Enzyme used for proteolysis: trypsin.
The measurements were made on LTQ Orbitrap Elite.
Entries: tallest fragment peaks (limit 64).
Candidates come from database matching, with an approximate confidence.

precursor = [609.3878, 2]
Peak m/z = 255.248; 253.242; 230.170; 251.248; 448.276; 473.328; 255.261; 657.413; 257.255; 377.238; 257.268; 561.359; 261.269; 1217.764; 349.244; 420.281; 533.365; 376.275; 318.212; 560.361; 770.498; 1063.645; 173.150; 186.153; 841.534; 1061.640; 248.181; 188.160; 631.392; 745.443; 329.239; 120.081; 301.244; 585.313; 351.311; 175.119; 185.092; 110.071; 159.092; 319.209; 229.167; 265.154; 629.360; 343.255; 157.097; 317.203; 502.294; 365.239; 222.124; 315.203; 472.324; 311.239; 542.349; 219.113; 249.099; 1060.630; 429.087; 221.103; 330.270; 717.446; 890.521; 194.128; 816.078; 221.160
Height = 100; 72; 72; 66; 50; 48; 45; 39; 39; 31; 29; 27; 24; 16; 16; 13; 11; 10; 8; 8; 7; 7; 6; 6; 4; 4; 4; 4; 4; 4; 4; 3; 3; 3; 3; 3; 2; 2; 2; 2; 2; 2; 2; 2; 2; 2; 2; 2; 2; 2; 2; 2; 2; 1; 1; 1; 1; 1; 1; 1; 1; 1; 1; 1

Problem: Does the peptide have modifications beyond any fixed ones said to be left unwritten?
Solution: Affirmative: a TMT 6/10/11-plex tag on the N-terminus and a TMT 6/10/11-plex tag on K7.

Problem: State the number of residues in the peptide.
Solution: Residues: 7.

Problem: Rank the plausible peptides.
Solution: [+229.1629]-FALPSPK[+229.1629]
Certainty: 0.99
Close rivals: -

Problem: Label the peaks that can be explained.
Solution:
376.275,y1
473.328,y2
560.361,y3
657.413,y4
770.498,y5
841.534,y6
377.238,b1
448.276,b2
561.359,b3
745.443,b5
542.349,y3-H2O
349.244,a1
420.281,a2
533.365,a3
717.446,a5
1217.764,precursor
120.081,immonium F
230.170,cleaved tag

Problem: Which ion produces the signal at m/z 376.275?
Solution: Assignment for m/z 376.275: y1, i.e. the last residue (K), charge 1+.